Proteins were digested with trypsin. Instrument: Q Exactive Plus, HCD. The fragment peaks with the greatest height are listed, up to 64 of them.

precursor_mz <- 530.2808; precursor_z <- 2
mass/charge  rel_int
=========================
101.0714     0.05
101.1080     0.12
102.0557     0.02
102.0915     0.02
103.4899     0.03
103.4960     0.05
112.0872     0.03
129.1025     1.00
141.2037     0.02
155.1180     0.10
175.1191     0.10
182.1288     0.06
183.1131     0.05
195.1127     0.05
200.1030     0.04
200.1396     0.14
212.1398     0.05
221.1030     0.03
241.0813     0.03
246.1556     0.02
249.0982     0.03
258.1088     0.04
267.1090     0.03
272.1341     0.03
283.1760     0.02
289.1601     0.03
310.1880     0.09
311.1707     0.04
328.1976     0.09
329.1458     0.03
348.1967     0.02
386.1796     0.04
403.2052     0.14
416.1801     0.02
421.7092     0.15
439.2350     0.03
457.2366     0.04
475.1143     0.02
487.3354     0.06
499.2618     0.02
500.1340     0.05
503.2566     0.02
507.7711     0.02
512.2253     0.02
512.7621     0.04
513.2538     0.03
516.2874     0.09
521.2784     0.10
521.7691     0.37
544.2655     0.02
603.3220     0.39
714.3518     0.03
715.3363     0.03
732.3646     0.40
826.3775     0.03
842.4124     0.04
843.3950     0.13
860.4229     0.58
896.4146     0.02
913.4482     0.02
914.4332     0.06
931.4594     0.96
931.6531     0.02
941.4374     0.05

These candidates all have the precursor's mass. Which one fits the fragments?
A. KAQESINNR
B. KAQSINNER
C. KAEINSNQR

KAQESINNR, listed as A. Matched b and y ions by option: 11 for A, 6 for B and 4 for C.

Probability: 0.99
Peak annotations:
| m/z | ion |
|---|---|
| 101.0714 | imm(Q) |
| 101.1080 | a1 |
| 102.0557 | imm(E) |
| 112.0872 | imm(R-NH3) |
| 175.1191 | y1 |
| 182.1288 | b2-H2O |
| 183.1131 | b2-NH3 |
| 200.1030 | int. AQ |
| 200.1396 | b2 |
| 258.1088 | int. QE |
| 272.1341 | y2-NH3 |
| 289.1601 | y2 |
| 310.1880 | b3-H2O |
| 311.1707 | b3-NH3 |
| 328.1976 | b3 |
| 329.1458 | int. AQE |
| 386.1796 | y3-NH3 |
| 403.2052 | y3 |
| 416.1801 | int. AQES |
| 421.7092 | y7-H2O 2+ |
| 439.2350 | b4-H2O |
| 457.2366 | b4 |
| 499.2618 | y4-NH3 |
| 516.2874 | y4 |
| 521.2784 | prec-H2O 2+ |
| 521.7691 | prec-NH3 2+ |
| 603.3220 | y5 |
| 714.3518 | y6-H2O |
| 715.3363 | y6-NH3 |
| 732.3646 | y6 |
| 842.4124 | y7-H2O |
| 843.3950 | y7-NH3 |
| 860.4229 | y7 |
| 913.4482 | y8-H2O |
| 914.4332 | y8-NH3 |
| 931.4594 | y8 |